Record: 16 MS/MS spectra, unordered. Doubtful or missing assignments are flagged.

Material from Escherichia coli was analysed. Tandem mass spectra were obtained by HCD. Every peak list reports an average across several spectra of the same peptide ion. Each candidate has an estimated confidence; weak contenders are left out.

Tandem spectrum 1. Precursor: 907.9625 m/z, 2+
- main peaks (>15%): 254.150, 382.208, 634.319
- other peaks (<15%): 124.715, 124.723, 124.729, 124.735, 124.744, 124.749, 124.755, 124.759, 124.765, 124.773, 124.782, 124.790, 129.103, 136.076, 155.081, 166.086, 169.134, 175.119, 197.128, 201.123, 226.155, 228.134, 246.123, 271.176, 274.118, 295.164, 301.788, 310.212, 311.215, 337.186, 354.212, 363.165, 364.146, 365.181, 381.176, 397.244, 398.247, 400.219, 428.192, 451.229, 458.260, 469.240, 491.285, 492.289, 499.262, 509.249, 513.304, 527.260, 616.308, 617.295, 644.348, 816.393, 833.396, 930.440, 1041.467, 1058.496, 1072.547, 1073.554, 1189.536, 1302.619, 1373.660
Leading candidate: ISLQALMQNGDLNQNR, fairly confident
Monoisotopic mass: 1813.9105 Da
Bonds covered: 9 of 15
Identified fragments: 175.119 y1, 201.123 b2, 513.304 b5, 644.348 y5, 816.393 y7, 930.440 y8, 1041.467 y9-17, 1058.496 y9, 1189.536 y10, 1302.619 y11, 1373.660 y12

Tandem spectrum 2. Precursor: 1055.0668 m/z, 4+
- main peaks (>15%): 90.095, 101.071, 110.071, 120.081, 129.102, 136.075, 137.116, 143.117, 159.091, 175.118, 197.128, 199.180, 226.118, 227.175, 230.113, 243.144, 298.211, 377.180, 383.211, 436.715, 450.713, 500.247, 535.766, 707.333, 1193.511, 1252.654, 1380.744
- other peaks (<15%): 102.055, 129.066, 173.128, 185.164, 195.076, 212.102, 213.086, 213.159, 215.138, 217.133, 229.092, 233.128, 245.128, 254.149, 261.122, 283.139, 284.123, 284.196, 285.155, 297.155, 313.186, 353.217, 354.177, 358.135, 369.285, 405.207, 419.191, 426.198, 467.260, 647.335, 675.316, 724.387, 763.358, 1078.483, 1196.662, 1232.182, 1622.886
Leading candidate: IIAVNSLDGALTNNEQTASGGVVVATVNKKPFTFILETER, fairly confident
Monoisotopic mass: 4216.2380 Da
Bonds covered: 10 of 39
Identified fragments: 101.071 imm Q, 102.055 imm E, 120.081 imm F, 175.118 y1, 199.180 a2, 227.175 b2, 284.196 internal-IAV, 285.155 internal-AVN, 298.211 b3, 313.186 internal-GGVV, 358.135 internal-NNE, 405.207 y3, 647.335 y5, 1196.662 y22(2+), 1232.182 y23(2+), 1252.654 y10, 1380.744 y11, 1622.886 y13

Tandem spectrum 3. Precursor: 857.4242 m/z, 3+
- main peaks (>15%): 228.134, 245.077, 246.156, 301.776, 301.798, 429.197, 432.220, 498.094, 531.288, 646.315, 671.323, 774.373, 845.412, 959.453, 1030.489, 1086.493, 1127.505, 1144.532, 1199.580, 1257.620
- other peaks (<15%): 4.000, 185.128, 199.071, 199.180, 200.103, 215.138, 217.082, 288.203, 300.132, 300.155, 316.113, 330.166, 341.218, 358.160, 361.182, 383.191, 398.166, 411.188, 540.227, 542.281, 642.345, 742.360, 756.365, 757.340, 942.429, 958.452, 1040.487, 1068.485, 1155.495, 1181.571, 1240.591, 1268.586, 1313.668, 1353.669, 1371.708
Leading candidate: IADELEAQSEIILN[Deamidated]ANAQDVADAR, fairly confident
Monoisotopic mass: 2569.2508 Da
Bonds covered: 17 of 23
Identified fragments: 185.128 b2, 199.071 internal-SE-18, 200.103 internal-AQ, 217.082 internal-SE, 245.077 internal-DE, 246.156 y2, 300.155 b3, 316.113 internal-ADE, 330.166 internal-SEI, 358.160 internal-DEL, 361.182 y3, 411.188 b4-18, 429.197 b4, 432.220 y4, 531.288 y5, 542.281 b5, 646.315 y6, 671.323 b6, 742.360 b7, 756.365 y7-18, 757.340 y7-17, 774.373 y7, 845.412 y8, 942.429 y9-17, 959.453 y9, 1030.489 y10, 1068.485 b10-18, 1086.493 b10, 1127.505 y11-18, 1181.571 b11-18, 1199.580 b11, 1240.591 y12-18, 1353.669 y13-18

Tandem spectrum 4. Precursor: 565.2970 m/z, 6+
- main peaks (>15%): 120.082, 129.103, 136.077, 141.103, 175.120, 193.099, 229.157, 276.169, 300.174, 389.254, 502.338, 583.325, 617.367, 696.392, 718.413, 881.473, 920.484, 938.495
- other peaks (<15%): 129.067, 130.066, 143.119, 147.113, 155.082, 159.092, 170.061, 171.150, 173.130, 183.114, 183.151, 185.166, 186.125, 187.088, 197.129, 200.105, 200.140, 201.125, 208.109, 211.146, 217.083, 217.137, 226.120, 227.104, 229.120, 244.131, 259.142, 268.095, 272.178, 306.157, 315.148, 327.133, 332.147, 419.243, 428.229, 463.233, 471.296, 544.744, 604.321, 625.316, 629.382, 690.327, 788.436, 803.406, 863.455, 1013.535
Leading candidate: INTLPGFTNISM[Oxidation]YPKLWQASGLGYTDLITR, fairly confident
Monoisotopic mass: 3385.7380 Da
Bonds covered: 8 of 29
Identified fragments: 120.082 imm F, 136.077 imm Y, 155.082 internal-PG, 159.092 imm W, 173.130 internal-IS-28, 175.120 y1, 183.114 internal-IS-18, 183.151 internal-LP-28, 186.125 y3-18(2+), 200.105 internal-QA, 200.140 a2, 201.125 internal-IS, 211.146 internal-LP, 217.083 internal-TD, 229.120 internal-DL, 259.142 y2-17, 272.178 internal-LW-28, 276.169 y2, 300.174 internal-LW, 315.148 internal-WQ, 389.254 y3, 428.229 internal-LWQ, 502.338 y4, 617.367 y5, 718.413 y6, 881.473 y7, 920.484 y8-18, 938.495 y8

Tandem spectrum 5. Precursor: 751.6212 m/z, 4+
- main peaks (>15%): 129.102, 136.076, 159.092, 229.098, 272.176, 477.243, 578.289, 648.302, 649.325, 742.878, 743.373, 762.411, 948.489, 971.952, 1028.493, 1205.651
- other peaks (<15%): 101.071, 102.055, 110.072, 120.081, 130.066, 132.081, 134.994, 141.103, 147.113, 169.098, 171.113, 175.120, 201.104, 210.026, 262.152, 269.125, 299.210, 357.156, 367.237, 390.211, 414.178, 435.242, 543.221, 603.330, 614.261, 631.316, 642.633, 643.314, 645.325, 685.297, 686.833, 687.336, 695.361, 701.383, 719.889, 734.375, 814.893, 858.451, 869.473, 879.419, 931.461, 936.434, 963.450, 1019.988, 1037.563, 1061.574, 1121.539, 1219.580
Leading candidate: KAVGKGAYEM[Oxidation]AYSQQENALWLATSQSR, confident
Monoisotopic mass: 3002.4556 Da
Bonds covered: 15 of 26
Identified fragments: 101.071 imm Q, 102.055 imm E, 136.076 imm Y, 141.103 b3-18(2+), 159.092 imm W, 171.113 internal-AV, 175.120 y1, 262.152 y2, 299.210 b3, 390.211 y3, 477.243 y4, 578.289 y5, 631.316 y6-18, 643.314 b12(2+), 648.302 b18(3+), 649.325 y6, 686.833 b13(2+), 687.336 b13(2+) 13C, 743.373 y13-18(2+), 762.411 y7, 814.893 b15(2+), 879.419 b16(2+), 931.461 y8-17, 936.434 b17(2+), 948.489 y8, 963.450 b18-17(2+), 971.952 b18(2+), 1019.988 b19-17(2+), 1028.493 b19(2+), 1061.574 y9, 1121.539 b20(2+)

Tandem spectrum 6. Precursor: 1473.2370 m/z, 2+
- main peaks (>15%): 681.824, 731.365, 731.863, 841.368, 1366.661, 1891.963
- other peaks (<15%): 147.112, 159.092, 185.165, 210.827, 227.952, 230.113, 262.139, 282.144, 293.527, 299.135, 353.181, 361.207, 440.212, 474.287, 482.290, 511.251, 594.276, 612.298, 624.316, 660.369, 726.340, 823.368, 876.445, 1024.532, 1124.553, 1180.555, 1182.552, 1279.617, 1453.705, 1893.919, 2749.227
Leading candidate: IVPPSASATN[Deamidated]DPLEVTVETFSEWIVDK, fairly confident
Monoisotopic mass: 2944.4594 Da
Bonds covered: 9 of 26
Identified fragments: 147.112 y1, 159.092 imm W, 185.165 a2, 230.113 internal-ASA, 262.139 y2, 282.144 internal-PPS, 353.181 internal-PPSA, 361.207 y3, 440.212 internal-PPSAS, 474.287 y4, 511.251 internal-PPSASA, 660.369 y5, 876.445 y7, 1124.553 y9, 1182.552 y21-17(2+), 1453.705 y12, 1891.963 y16

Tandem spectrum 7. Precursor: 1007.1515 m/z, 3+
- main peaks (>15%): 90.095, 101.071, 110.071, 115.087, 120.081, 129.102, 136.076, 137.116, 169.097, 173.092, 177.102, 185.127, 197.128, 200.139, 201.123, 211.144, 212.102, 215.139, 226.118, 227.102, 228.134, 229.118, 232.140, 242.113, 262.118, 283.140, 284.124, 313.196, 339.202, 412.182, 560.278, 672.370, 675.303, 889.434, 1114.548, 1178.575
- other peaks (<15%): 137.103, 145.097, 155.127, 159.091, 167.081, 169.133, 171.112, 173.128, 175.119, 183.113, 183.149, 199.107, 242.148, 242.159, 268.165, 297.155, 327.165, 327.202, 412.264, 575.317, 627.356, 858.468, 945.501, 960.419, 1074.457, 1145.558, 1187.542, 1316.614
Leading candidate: ISIGPHC[Carbamidomethyl]WLNPN[Deamidated]AELCVPQTIDAGAEGR, fairly confident
Monoisotopic mass: 3018.4328 Da
Bonds covered: 9 of 27
Identified fragments: 101.071 imm Q, 110.071 imm H, 159.091 imm W, 173.128 a2, 175.119 y1, 183.113 b2-18, 201.123 b2, 232.140 y2, 268.165 internal-IGP, 284.124 internal-PN[Deamidated]A, 327.165 internal-PQT, 560.278 y6, 675.303 y7, 889.434 y9, 1114.548 y11, 1178.575 b10, 1316.614 y13

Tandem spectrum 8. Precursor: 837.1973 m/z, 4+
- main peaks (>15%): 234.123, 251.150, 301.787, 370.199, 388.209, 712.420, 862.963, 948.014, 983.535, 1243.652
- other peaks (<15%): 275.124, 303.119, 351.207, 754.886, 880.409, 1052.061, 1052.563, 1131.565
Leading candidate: IHHGGAGNTLTALHAGIPQIVFGQGADRPVNAR, fairly confident
Monoisotopic mass: 3344.7603 Da
Bonds covered: 8 of 32
Identified fragments: 251.150 b2, 275.124 internal-HH, 370.199 b3-18, 388.209 b3, 712.420 y6, 754.886 b16(2+), 862.963 y16(2+), 948.014 y18(2+), 983.535 y19(2+), 1052.061 y20(2+), 1052.563 y20(2+) 13C, 1243.652 b13

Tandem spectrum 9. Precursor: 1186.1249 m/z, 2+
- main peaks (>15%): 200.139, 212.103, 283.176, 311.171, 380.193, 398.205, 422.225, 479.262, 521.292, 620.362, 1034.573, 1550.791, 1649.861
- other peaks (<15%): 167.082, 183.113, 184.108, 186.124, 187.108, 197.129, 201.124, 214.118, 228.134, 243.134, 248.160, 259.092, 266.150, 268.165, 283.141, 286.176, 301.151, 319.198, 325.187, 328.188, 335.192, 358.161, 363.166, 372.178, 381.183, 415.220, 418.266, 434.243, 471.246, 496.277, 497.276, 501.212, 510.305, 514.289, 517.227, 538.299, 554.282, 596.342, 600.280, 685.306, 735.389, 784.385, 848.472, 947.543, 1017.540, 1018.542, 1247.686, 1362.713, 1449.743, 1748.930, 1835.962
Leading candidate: IEEVLTLALQN[Deamidated]EPSGMQVVTAK, fairly confident
Monoisotopic mass: 2370.2352 Da
Bonds covered: 6 of 21
Identified fragments: 200.139 y2-18, 201.124 y2-17, 243.134 b2, 319.198 y3, 372.178 b3, 418.266 y4, 471.246 b4, 1017.540 y10

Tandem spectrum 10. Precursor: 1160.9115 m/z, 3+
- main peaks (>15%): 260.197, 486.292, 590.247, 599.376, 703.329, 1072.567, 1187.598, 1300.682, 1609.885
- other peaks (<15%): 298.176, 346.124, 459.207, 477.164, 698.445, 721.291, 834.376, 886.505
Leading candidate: ITDEMLMSASETLAQYSPLVLN[Deamidated]GEGMVLPELK, fairly confident
Monoisotopic mass: 3479.7125 Da
Bonds covered: 13 of 31
Identified fragments: 260.197 y2, 298.176 internal-SPL, 346.124 internal-TDE, 459.207 b4, 477.164 internal-TDEM, 486.292 y4, 590.247 b5, 599.376 y5, 698.445 y6, 703.329 b6, 834.376 b7, 886.505 y8, 1072.567 y10, 1187.598 y11, 1300.682 y12, 1609.885 y15

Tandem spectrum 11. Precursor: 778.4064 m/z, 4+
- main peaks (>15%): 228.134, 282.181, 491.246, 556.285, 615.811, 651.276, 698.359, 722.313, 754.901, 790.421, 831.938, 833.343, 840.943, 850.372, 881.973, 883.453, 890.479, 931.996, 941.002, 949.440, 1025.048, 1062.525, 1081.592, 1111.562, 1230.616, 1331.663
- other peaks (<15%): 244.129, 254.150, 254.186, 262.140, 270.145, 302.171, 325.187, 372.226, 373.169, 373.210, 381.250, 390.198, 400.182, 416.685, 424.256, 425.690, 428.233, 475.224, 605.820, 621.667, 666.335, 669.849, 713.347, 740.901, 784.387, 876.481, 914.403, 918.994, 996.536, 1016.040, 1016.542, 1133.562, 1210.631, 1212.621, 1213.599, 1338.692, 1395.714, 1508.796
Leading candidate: KDKPEDAVLDVQGIATVTPAIVQAC[Carbamidomethyl]TQDK, confident
Monoisotopic mass: 3109.5965 Da
Bonds covered: 24 of 28
Identified fragments: 228.134 internal-VQ, 244.129 b2, 262.140 y2, 270.145 internal-TPA, 282.181 internal-PAI, 302.171 internal-TVT, 372.226 b3, 373.169 y3-17, 373.210 internal-ATVT, 381.250 internal-PAIV, 390.198 y3, 400.182 internal-DVQG, 416.685 y7-18(2+), 425.690 y7(2+), 475.224 y8(2+), 491.246 y4, 556.285 b10(2+), 605.820 b11(2+), 615.811 y11(2+), 651.276 y5, 666.335 y12(2+), 669.849 b12(2+), 698.359 b13(2+), 713.347 b6, 722.313 y6, 754.901 b14(2+), 784.387 b7, 790.421 b15(2+), 831.938 b16-18(2+), 833.343 y7-17, 840.943 b16(2+), 850.372 y7, 881.973 b17-17(2+), 883.453 b8, 890.479 b17(2+), 931.996 b18-18(2+), 941.002 b18(2+), 949.440 y8, 996.536 b9, 1016.040 b20-18(2+), 1016.542 b20-17(2+), 1025.048 b20(2+), 1062.525 y9, 1081.592 b21(2+), 1111.562 b10, 1133.562 y10, 1210.631 b11, 1213.599 y11-17, 1230.616 y11, 1331.663 y12, 1338.692 b12, 1395.714 b13, 1508.796 b14

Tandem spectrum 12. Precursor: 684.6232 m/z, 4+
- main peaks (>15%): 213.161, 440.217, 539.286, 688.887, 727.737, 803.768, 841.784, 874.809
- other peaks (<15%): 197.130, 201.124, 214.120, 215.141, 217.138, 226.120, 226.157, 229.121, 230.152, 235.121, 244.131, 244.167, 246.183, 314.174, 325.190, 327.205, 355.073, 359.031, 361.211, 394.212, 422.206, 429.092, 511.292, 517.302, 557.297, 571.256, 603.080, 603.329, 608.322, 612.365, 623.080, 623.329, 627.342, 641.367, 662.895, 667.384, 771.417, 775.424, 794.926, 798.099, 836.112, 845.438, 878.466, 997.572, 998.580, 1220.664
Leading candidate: IVNPMSHLVRPDRPISPQAMAIHR, fairly confident
Monoisotopic mass: 2734.4636 Da
Bonds covered: 9 of 23
Identified fragments: 201.124 internal-IS, 213.161 b2, 214.120 internal-VN, 226.120 internal-PQ, 314.174 y5(2+), 327.205 b3, 603.080 y21(4+), 603.329 y21(4+) 13C, 627.342 y5, 688.887 y12(2+), 727.737 y19(3+), 771.417 y20(3+), 794.926 y14(2+), 803.768 y21(3+), 841.784 y22(3+), 874.809 y23(3+), 1220.664 y11

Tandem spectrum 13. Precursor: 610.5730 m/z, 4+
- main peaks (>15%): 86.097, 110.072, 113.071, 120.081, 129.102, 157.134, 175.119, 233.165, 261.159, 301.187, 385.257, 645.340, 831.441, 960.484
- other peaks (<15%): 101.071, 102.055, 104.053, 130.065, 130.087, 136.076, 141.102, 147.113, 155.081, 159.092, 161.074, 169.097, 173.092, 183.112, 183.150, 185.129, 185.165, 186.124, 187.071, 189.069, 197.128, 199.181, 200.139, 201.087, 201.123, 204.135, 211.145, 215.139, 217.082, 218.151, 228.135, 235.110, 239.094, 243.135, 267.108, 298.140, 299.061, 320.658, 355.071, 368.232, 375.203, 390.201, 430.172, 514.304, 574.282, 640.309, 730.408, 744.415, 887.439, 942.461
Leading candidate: KAAAAAKGMPLYEHIAELN[Deamidated]GTPGK, fairly confident
Monoisotopic mass: 2438.2628 Da
Bonds covered: 6 of 23
Identified fragments: 86.097 imm L/I, 102.055 imm E, 104.053 imm M, 110.072 imm H, 129.102 y1-18, 130.087 y1-17, 136.076 imm Y, 147.113 y1, 183.112 b2-17, 186.124 y2-18, 200.139 b2, 204.135 y2, 301.187 y3, 430.172 internal-YEH, 574.282 y6, 640.309 internal-PLYEH, 887.439 y9

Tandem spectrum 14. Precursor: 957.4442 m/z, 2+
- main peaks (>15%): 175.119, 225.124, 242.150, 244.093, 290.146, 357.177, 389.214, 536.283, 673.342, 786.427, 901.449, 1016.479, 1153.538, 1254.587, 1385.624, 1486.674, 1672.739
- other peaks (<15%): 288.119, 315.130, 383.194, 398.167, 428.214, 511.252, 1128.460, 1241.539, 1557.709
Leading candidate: IQDATMTHDDLHFVDR, confident
Monoisotopic mass: 1912.8738 Da
Bonds covered: 14 of 15
Identified fragments: 175.119 y1, 225.124 b2-17, 242.150 b2, 244.093 internal-QD, 288.119 internal-DAT, 290.146 y2, 315.130 internal-QDA, 357.177 b3, 389.214 y3, 428.214 b4, 511.252 b5-18, 536.283 y4, 673.342 y5, 786.427 y6, 901.449 y7, 1016.479 y8, 1128.460 b10, 1153.538 y9, 1241.539 b11, 1254.587 y10, 1385.624 y11, 1486.674 y12, 1557.709 y13, 1672.739 y14

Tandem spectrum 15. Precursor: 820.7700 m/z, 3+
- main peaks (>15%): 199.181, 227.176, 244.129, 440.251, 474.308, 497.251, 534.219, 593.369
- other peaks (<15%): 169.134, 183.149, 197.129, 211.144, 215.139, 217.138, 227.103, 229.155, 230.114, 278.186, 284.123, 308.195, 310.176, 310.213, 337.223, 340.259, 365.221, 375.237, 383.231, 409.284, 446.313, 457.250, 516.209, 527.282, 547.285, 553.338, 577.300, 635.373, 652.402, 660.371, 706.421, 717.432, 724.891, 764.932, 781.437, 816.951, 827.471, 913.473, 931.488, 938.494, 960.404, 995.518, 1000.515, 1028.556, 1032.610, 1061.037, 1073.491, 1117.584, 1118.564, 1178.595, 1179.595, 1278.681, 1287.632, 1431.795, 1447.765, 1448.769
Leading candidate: IILMNN[Deamidated]EALGLVHQQQSLFYK, leaning; or IILMN[Deamidated]NEALGLVHQQQSLFYK, doubtful; or IILMNNEALGLVHQ[Deamidated]QQSLFYK, doubtful
The fragments leave the site open.
Identified fragments, assuming the first: 199.181 a2, 227.176 b2, 310.176 y2, 340.259 b3, 457.250 y3, 913.473 y7, 938.494 y16(2+), 995.518 y17(2+), 1061.037 y18(2+), 1117.584 y19(2+), 1178.595 y9, 1179.595 y9 13C, 1447.765 y12

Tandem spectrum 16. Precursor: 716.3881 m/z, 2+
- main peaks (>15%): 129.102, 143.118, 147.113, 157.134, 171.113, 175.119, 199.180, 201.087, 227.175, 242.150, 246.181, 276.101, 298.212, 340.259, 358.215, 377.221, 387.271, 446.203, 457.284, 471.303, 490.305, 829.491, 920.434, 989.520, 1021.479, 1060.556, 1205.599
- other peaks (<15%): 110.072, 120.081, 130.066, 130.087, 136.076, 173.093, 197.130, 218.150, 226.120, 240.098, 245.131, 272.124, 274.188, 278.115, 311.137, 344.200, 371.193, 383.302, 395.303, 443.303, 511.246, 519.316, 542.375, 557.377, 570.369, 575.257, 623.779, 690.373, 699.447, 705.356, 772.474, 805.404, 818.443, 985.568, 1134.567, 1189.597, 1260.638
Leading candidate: IIAITN[Deamidated]N[Deamidated]GNSTLAK, fairly confident
Monoisotopic mass: 1430.7617 Da
Bonds covered: 9 of 13
Identified fragments: 129.102 y1-18, 130.087 y1-17, 147.113 y1, 199.180 a2, 218.150 y2, 227.175 b2, 298.212 b3, 511.246 y10(2+), 519.316 y5, 690.373 y7, 805.404 y8, 920.434 y9, 1021.479 y10, 1134.567 y11, 1205.599 y12